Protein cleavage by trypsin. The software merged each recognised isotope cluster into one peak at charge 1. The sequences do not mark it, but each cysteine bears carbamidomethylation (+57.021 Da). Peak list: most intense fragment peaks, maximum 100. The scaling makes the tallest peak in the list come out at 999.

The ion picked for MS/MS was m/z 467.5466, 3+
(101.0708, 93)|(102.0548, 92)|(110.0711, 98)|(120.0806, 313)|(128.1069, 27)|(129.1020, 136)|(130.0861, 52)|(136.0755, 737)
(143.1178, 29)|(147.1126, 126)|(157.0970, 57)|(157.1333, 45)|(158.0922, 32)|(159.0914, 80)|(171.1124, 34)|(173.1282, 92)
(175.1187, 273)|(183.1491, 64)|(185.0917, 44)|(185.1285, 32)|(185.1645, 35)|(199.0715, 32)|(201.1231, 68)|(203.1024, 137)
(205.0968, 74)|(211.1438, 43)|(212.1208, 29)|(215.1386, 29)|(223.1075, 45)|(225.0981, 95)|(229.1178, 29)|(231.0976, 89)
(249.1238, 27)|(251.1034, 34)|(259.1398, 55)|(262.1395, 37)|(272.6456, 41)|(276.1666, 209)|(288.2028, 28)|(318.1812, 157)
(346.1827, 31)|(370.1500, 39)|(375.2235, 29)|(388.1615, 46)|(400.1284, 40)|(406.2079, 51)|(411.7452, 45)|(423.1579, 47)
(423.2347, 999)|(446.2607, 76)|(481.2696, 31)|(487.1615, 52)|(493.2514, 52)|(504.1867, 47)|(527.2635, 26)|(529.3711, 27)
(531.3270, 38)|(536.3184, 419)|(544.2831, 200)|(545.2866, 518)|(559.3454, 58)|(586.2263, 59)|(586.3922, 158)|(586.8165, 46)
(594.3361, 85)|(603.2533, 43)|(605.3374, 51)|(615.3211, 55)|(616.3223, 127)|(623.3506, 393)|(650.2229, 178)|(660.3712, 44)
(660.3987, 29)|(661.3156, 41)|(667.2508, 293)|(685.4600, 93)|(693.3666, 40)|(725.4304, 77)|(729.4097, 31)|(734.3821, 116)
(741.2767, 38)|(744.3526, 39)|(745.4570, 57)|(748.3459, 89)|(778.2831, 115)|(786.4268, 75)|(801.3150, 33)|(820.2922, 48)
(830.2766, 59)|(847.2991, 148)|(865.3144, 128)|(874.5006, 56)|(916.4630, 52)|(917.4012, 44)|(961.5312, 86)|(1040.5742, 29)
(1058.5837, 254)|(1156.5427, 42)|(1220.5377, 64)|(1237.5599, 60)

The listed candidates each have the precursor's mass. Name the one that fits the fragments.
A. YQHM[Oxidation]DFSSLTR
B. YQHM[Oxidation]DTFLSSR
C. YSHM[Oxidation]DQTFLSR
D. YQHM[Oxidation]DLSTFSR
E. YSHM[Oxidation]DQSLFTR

The answer is E, YSHM[Oxidation]DQSLFTR.

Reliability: high, 99%
Peak annotations: y1 (175.1187), y2 (276.1666), y3 (423.2347), y3^2 (212.1208), y4 (536.3184), y5 (623.3506), y10 (1237.5599), b2 (251.1034), b3 (388.1615), b5 (650.2229), b6 (778.2831), b7 (865.3144), y1-NH3 (158.0922), y2-NH3 (259.1398), y3-NH3 (406.2079), y5-H2O (605.3374), y6-NH3 (734.3821), y10-NH3 (1220.5377), b3-H2O (370.1500), b5-CH4SO (586.2263), b7-CH4SO (801.3150), b7-H2O (847.2991), a2 (223.1075), internal SL-CO (173.1282), internal SL (201.1231), internal SH (225.0981), internal FT (249.1238), internal HM[Oxidation]D (400.1284), internal SHM[Oxidation]D (487.1615), imm Q (101.0708), imm H (110.0711), imm F (120.0806), imm Y (136.0755)